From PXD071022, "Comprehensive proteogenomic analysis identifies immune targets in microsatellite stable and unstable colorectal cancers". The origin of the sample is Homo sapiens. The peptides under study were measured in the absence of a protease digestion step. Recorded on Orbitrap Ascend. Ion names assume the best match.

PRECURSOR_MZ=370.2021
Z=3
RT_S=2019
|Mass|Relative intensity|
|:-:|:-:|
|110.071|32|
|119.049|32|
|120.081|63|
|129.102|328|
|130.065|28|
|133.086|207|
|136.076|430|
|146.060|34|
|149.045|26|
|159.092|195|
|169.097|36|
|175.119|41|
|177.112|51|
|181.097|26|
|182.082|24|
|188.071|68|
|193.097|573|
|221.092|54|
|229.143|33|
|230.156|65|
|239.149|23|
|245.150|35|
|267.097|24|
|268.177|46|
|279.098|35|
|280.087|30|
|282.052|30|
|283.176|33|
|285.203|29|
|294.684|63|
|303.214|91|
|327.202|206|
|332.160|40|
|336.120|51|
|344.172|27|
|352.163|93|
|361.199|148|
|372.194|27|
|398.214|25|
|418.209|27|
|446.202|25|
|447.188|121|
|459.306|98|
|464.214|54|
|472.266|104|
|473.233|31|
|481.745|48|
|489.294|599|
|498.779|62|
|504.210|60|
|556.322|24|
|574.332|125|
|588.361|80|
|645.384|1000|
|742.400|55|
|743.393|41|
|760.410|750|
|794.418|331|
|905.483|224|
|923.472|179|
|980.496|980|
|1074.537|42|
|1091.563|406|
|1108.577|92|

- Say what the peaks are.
  immonium Y at 136.076; immonium W at 159.092; b2-NH3 at 169.097; internal GY-CO at 193.097; internal GY at 221.092; y3(2+) at 245.150; internal YD at 279.098; internal KR at 285.203; y4(2+) at 294.684; b3-NH3 at 332.160; internal GYD at 336.120; y2-NH3 at 344.172; y2 at 361.199; y6-NH3(2+) at 372.194; b4-H2O at 446.202; b4-NH3 at 447.188; b4 at 464.214; y3-NH3 at 472.266; y8-H2O(2+) at 481.745; y3 at 489.294; b5-NH3 at 504.210; y4 at 588.361; y5 at 645.384; y6-H2O at 742.400; y6 at 760.410; y7 at 923.472; y8 at 980.496

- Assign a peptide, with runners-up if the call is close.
    KGYDGVKRW: 0.99

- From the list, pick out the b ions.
  b4.

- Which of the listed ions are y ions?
  y2, y3, y4, y5, y6, y7 and y8.

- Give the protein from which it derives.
  Sentrin-specific protease 3 (SENP3, Q9H4L4), residues 436 to 444.